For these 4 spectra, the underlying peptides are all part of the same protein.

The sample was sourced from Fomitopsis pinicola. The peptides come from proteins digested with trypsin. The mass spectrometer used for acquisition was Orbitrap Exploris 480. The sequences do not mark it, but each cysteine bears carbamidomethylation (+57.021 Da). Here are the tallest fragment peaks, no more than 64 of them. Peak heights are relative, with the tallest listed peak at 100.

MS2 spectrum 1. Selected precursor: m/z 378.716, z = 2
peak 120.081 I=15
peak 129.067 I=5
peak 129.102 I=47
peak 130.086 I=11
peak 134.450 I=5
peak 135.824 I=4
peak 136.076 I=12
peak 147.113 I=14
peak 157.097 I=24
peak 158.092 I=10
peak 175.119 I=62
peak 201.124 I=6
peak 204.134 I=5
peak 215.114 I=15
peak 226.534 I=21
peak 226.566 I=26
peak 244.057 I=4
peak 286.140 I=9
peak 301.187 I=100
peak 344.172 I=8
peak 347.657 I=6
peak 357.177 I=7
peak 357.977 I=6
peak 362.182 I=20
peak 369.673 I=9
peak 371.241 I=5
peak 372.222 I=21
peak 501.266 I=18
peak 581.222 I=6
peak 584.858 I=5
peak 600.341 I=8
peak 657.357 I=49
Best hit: VGVEAPGK [0.99]
Fragment matches:
a2: 129.102
y1-NH3: 130.086
y1: 147.113
b2: 157.097
y2: 204.134
int. GVE: 286.140
y3: 301.187
int. GVEA: 357.177
y4: 372.222
y5: 501.266
y7: 657.357

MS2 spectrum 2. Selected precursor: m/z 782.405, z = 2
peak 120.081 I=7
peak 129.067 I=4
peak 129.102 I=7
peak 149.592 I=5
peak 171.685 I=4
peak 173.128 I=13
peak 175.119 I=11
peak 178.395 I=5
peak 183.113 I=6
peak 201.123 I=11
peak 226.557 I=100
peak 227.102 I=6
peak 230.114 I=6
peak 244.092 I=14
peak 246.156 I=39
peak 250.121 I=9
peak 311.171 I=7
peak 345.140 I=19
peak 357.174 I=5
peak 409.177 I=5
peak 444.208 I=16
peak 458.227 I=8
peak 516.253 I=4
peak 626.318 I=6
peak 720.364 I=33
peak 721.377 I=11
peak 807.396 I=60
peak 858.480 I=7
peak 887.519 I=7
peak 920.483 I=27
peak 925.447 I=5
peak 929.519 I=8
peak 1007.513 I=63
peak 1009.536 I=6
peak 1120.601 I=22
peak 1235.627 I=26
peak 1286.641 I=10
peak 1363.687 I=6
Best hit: VTQDLSISPVYDAR [0.99]
Fragment matches:
a2: 173.128
y1: 175.119
b2-H2O: 183.113
b2: 201.123
int. TQ: 230.114
int. QD: 244.092
y2: 246.156
b3-H2O: 311.171
int. TQD: 345.140
int. QDL: 357.174
b4: 444.208
int. TQDL: 458.227
b6-H2O: 626.318
y6: 720.364
y7: 807.396
y8: 920.483
y9: 1007.513
y10: 1120.601
y11: 1235.627
y12: 1363.687

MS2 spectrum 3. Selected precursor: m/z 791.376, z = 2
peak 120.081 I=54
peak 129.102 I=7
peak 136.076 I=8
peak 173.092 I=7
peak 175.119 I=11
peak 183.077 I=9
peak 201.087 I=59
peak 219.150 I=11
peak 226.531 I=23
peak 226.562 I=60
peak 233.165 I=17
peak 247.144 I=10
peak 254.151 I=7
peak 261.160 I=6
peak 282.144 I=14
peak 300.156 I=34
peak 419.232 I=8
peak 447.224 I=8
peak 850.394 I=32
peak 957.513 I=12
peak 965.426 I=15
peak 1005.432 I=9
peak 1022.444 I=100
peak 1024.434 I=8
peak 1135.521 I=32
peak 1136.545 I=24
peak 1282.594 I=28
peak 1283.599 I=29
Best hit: EAVFIGDFNNWNR [0.99]
Fragment matches:
immonium F: 120.081
a2: 173.092
y1: 175.119
b2-H2O: 183.077
b2: 201.087
int. VF-CO: 219.150
int. FI-CO: 233.165
int. VF: 247.144
int. FI: 261.160
b3-H2O: 282.144
b3: 300.156
a4: 419.232
b4: 447.224
y6: 850.394
y7: 965.426
y8: 1022.444
y9: 1135.521
y10: 1282.594
y10 isotope: 1283.599

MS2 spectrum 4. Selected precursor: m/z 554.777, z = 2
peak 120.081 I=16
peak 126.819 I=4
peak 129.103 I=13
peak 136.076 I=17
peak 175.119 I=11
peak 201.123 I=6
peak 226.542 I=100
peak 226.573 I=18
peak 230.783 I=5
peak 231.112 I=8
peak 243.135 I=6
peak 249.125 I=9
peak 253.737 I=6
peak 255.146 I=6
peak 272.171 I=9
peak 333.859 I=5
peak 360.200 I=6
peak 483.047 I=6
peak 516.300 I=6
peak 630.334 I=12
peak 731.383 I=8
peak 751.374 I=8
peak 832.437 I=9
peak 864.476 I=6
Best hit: EFTTNMLPR [0.99]
Fragment matches:
immonium F: 120.081
y1: 175.119
a2: 249.125
y2-NH3: 255.146
y2: 272.171
y4: 516.300
y5: 630.334
y6: 731.383
y7: 832.437

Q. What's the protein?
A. 1,4-alpha-glucan-branching enzyme (FOMPIDRAFT_61895, S8F0M0, Fomitopsis schrenkii).

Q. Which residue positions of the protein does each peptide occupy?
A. EAVFIGDFNNWNR (77-89), VTQDLSISPVYDAR (144-157), EFTTNMLPR (201-209), VGVEAPGK (621-628).

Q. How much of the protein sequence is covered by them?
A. 6% of the sequence (44 out of 681 residues).